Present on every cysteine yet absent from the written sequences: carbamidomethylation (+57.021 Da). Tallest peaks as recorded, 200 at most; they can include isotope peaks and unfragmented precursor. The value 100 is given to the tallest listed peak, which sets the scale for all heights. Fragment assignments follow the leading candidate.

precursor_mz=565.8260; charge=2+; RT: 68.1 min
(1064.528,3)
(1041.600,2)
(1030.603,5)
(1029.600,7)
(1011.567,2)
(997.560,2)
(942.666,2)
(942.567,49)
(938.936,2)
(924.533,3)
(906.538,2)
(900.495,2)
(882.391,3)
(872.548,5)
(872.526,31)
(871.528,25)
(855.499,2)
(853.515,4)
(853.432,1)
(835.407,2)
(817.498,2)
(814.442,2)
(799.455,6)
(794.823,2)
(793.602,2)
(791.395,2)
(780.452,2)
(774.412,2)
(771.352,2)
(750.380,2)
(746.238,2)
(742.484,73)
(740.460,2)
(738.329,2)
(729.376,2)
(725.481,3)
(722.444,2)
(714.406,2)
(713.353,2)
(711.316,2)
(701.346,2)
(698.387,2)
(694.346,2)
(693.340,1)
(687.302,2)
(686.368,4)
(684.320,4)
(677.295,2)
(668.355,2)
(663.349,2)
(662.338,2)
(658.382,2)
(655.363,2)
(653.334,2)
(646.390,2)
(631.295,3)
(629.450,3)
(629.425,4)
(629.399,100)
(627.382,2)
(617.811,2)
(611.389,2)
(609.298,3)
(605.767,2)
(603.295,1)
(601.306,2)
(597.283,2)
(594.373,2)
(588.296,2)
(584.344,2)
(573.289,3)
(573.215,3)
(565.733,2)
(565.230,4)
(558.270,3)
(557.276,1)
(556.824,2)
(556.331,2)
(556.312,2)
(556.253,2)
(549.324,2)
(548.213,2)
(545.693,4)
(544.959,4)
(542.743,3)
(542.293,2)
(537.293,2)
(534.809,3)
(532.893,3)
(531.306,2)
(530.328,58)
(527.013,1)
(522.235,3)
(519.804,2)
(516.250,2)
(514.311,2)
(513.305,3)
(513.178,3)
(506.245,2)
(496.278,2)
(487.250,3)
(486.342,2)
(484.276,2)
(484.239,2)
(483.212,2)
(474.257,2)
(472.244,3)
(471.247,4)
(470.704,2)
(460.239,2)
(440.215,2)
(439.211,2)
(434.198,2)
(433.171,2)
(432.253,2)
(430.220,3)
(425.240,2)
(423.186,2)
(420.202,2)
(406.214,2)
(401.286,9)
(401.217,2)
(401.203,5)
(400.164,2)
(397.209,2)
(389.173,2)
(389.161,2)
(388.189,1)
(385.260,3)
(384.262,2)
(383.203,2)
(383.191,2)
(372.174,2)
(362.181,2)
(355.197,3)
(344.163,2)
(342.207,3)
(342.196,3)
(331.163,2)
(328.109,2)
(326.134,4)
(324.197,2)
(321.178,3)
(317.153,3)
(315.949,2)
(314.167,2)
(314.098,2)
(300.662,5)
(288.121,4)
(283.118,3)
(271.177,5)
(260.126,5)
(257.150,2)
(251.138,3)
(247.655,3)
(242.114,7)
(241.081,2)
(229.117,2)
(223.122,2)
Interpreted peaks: 229.117 VE internal | 242.114 b3-H2O | 260.126 b3 | 271.177 y2-NH3 | 288.121 SAE internal | 384.262 y3-NH3 | 389.173 b4 | 401.203 SAEL internal | 401.286 y3 | 471.247 ELVE internal | 484.239 b5-H2O | 513.305 y4-NH3 | 530.328 y4 | 556.824 precursor-H2O^2+ | 611.389 y5-H2O | 629.399 y5 | 742.484 y6 | 853.515 y7-H2O | 871.528 y7 | 942.567 y8 | 1029.600 y9 | 1030.603 y9 13C
Candidate: TSAELVEIIR
Est. probability: 99%
Modifications: none
Calculated monoisotopic mass: 1129.6343 Da
Error: +2.8 ppm
Matched intensity: 52%
Organism: Schizosaccharomyces pombe
Order taken from the database: I8-R10

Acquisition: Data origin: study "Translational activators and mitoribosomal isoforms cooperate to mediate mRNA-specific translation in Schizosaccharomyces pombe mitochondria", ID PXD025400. Source organism: Schizosaccharomyces pombe 927. Sample conditions: material: mitochondria; extract: anti-cMyc immunoprecipitate. Peptides were generated by digestion with trypsin. The mass spectrometer used for acquisition was timsTOF Pro.